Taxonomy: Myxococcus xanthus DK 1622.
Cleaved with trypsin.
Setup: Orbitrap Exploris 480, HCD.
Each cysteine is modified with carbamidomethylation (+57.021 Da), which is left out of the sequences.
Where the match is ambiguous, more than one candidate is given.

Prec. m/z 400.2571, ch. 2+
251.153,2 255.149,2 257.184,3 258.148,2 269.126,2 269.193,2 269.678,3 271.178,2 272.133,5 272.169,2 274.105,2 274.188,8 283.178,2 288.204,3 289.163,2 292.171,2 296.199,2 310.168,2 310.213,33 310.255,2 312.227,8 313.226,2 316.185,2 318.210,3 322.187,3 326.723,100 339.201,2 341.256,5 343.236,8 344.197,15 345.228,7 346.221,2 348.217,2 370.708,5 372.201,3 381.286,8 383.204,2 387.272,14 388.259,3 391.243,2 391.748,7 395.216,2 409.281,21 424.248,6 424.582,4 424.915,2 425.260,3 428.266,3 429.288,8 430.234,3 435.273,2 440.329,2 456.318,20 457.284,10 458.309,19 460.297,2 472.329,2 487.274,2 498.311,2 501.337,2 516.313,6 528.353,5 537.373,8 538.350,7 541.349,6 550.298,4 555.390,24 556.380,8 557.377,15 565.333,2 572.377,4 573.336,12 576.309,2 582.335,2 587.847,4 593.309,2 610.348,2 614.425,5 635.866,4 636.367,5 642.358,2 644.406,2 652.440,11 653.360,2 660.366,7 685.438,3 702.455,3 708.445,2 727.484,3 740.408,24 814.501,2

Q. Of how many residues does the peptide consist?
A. Its length is 7 residues.

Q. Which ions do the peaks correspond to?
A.
y3 +VKP	343.236
y4 +I	456.318
y5 +V	555.390
y6 +P	652.440
y6(2+)	326.723
b3 +FPV	344.197
b4 +I	457.284
y6-17(2+)	318.210
a4	429.288
parent-17(2+)	391.748
int. PVI	310.213
int. VIV	312.227
int. IVK	341.256
int. PVIV	409.281
int. PVIVK	537.373

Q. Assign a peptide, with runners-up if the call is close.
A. FPVIVKP, probability 0.85; alternatively anything else, probability 0.15

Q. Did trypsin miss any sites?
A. None present.

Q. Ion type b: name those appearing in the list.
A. b3 and b4.

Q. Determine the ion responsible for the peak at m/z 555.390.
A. It is y5 at m/z 555.390: the last 5 residues (VIVKP), charge 1+.

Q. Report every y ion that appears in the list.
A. y3, y4, y5 and y6.